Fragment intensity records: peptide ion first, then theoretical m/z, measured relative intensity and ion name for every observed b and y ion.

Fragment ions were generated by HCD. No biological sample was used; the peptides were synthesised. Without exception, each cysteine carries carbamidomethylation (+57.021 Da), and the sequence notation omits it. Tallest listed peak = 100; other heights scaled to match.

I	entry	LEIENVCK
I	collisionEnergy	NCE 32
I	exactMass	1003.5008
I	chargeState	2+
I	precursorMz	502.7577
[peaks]
147.113   49 "y1"
243.134   100 "b2"
307.143   53 "y2"
325.152   10 "y5++"
406.212   12 "y3"
520.255   31 "y4"
649.297   48 "y5"
762.381   91 "y6"
891.424   40 "y7"

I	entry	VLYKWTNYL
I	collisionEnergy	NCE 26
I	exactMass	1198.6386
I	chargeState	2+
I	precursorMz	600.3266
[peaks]
132.102   20 "y1"
213.160   50 "b2"
295.165   32 "y2"
376.223   4 "b3"
409.208   4 "y3"
453.248   5 "b7++"
494.250   2 "y7++"
504.318   3 "b4"
534.779   8 "b8++"
550.792   2 "y8++"
690.397   4 "b5"
696.335   6 "y5"
791.445   10 "b6"
824.430   17 "y6"
905.488   73 "b7"
987.493   100 "y7"
1068.551   25 "b8"
1100.578   15 "y8"

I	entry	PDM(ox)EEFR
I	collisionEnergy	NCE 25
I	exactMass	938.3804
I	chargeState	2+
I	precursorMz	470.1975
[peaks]
175.119   22 "y1"
213.087   43 "b2"
322.187   50 "y2"
360.122   16 "b3"
364.158   7 "y5++"
451.230   20 "y3"
489.165   9 "b4"
580.273   30 "y4"
618.208   19 "b5"
727.308   46 "y5"
842.335   100 "y6"

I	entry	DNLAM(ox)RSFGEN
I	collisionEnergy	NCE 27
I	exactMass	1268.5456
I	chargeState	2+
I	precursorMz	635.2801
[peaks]
133.061   64 "y1"
230.077   100 "b2"
262.103   6 "y2"
319.125   14 "y3"
343.161   35 "b3"
402.687   1 "b7++"
414.198   11 "b4"
428.685   1 "y7++"
464.203   2 "y8++"
466.193   7 "y4"
476.221   1 "b8++"
504.732   3 "b9++"
520.745   13 "y9++"
553.225   3 "y5"
561.234   5 "b5"
569.253   7 "b10++"
577.767   1 "y10++"
709.326   15 "y6"
717.335   7 "b6"
804.367   10 "b7"
856.362   30 "y7"
927.399   52 "y8"
951.435   23 "b8"
1008.457   11 "b9"
1040.483   10 "y9"
1137.499   18 "b10"

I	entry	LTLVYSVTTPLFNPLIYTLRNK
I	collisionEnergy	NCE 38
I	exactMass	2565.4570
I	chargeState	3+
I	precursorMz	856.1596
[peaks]
147.113   3 "y1"
215.139   68 "b2"
261.156   12 "y2"
328.223   24 "b3"
417.257   9 "y3"
427.292   13 "b4"
530.341   9 "y4"
559.340   10 "y9++"
590.355   2 "b5"
616.362   5 "y10++"
631.389   20 "y5"
689.896   7 "y11++"
746.438   3 "y12++"
776.455   3 "b7"
794.452   58 "y6"
794.964   25 "y13++"
845.488   5 "y14++"
907.536   28 "y7"
1020.620   10 "y8"
1070.594   2 "y18++"
1117.673   100 "y9"
1231.716   47 "y10"
1378.784   34 "y11"
1491.868   6 "y12"
1588.921   64 "y13"
1689.969   7 "y14"
1791.016   7 "y15"

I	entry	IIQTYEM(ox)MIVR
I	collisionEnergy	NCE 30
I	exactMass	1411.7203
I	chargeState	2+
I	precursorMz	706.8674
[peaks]
175.119   25 "y1"
227.175   37 "b2"
274.187   22 "y2"
355.234   26 "b3"
387.271   15 "y3"
456.282   7 "b4"
479.230   7 "y7++"
518.312   15 "y4"
529.754   2 "y8++"
593.783   9 "y9++"
650.325   2 "y10++"
665.347   27 "y5"
794.390   42 "y6"
957.453   54 "y7"
1058.501   100 "y8"
1186.559   67 "y9"
1299.644   2 "y10"

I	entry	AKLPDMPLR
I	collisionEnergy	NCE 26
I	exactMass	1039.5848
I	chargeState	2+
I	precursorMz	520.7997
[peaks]
175.119   1 "y1"
200.139   34 "b2"
313.223   29 "b3"
364.692   7 "y6++"
385.256   2 "y3"
410.276   1 "b4"
421.234   12 "y7++"
485.281   2 "y8++"
516.296   15 "y4"
525.303   2 "b5"
631.323   3 "y5"
656.344   1 "b6"
728.376   100 "y6"
841.460   33 "y7"

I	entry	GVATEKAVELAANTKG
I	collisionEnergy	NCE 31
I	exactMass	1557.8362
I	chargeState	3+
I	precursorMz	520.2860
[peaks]
157.097   48 "b2"
204.134   18 "y2"
228.134   14 "b3"
245.635   2 "y5++"
281.153   4 "y6++"
305.182   13 "y3"
329.182   7 "b4"
337.695   7 "y7++"
378.716   1 "b8++"
419.225   25 "y4"
443.237   2 "b9++"
458.225   3 "b5"
490.262   47 "y5"
499.779   1 "b10++"
551.317   11 "y11++"
561.299   55 "y6"
586.320   3 "b6"
615.838   9 "y12++"
657.357   21 "b7"
666.362   26 "y13++"
674.383   26 "y7"
701.880   100 "y14++"
756.425   11 "b8"
803.426   18 "y8"
885.468   28 "b9"
902.494   12 "y9"
973.531   14 "y10"
998.552   6 "b10"
1101.626   2 "y11"
1230.669   1 "y12"

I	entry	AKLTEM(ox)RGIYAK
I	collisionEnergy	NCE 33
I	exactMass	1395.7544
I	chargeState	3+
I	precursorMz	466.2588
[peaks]
147.113   41 "y1"
200.139   39 "b2"
218.150   27 "y2"
313.223   10 "b3"
354.214   2 "y6++"
381.213   14 "y3"
414.271   1 "b4"
423.729   1 "b7++"
427.731   12 "y7++"
452.239   2 "b8++"
492.253   6 "y8++"
494.297   1 "y4"
508.781   5 "b9++"
542.776   48 "y9++"
551.319   4 "y5"
590.313   13 "b10++"
599.318   100 "y10++"
625.832   1 "b11++"
663.366   6 "y11++"
707.420   1 "y6"
846.450   2 "b7"
854.455   2 "y7"
903.472   1 "b8"
983.498   4 "y8"
1016.556   1 "b9"
1084.546   2 "y9"

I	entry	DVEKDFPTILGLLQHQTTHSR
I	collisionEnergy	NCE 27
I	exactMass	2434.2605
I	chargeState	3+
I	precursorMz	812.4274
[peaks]
175.119   11 "y1"
215.103   23 "b2"
262.151   8 "y2"
344.145   14 "b3"
399.210   8 "y3"
433.715   15 "y7++"
472.240   4 "b4"
497.744   5 "y8++"
500.258   7 "y4"
523.264   3 "b9++"
554.286   10 "y9++"
579.806   3 "b10++"
587.267   23 "b5"
601.305   16 "y5"
608.316   16 "b11++"
610.828   4 "y10++"
639.339   11 "y11++"
664.858   4 "b12++"
695.881   17 "y12++"
721.401   2 "b13++"
729.364   27 "y6"
734.336   22 "b6"
752.423   5 "y13++"
802.947   6 "y14++"
851.473   100 "y15++"
853.959   7 "b15++"
866.423   39 "y7"
917.989   8 "b16++"
925.008   53 "y16++"
932.436   4 "b8"
968.512   2 "b17++"
982.521   93 "y17++"
994.481   29 "y8"
1045.520   8 "b9"
1046.568   29 "y18++"
1087.566   6 "b19++"
1107.565   13 "y9"
1111.090   15 "y19++"
1131.082   5 "b20++"
1158.604   3 "b10"
1215.626   9 "b11"
1220.649   4 "y10"
1277.671   21 "y11"
1328.710   6 "b12"
1390.755   8 "y12"
1569.852   4 "b14"

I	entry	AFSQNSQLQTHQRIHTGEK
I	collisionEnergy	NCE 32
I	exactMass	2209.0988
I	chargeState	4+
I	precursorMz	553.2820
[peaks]
147.113   22 "y1"
191.099   5 "y5+++"
219.113   41 "b2"
333.177   5 "y3"
434.225   18 "y4"
483.264   5 "y12+++"
484.767   7 "y8++"
553.297   100 "y9++"
554.961   19 "y14+++"
592.968   14 "b15+++"
592.975   14 "y15+++"
603.821   35 "y10++"
664.672   23 "y17+++"
667.850   50 "y11++"
724.392   66 "y12++"
788.421   26 "y13++"
831.937   43 "y14++"
840.469   5 "y7"
888.948   97 "b15++"
888.959   97 "y15++"
1206.634   10 "y10"

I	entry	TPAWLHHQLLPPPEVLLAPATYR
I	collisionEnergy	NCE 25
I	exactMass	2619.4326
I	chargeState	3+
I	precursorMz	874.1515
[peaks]
175.119   1 "y1"
304.164   1 "y5++"
422.217   1 "b7++"
486.246   3 "b8++"
542.788   7 "b9++"
569.308   1 "b5"
599.330   17 "b10++"
607.320   9 "y5"
615.348   2 "y11++"
647.856   8 "b11++"
663.874   14 "y12++"
678.357   7 "y6"
696.383   4 "b12++"
706.367   1 "b6"
712.401   100 "y13++"
768.943   2 "y14++"
791.441   6 "y7"
809.430   2 "b14++"
843.426   1 "b7"
858.965   4 "b15++"
904.525   4 "y8"
915.507   6 "b16++"
958.044   1 "y17++"
971.485   1 "b8"
972.049   4 "b17++"
1003.594   2 "y9"
1007.567   4 "b18++"
1084.569   4 "b9"
1176.155   1 "y20++"
1197.653   43 "b10"
1229.689   7 "y11"
1294.705   2 "b11"
1326.742   8 "y12"
1423.794   7 "y13"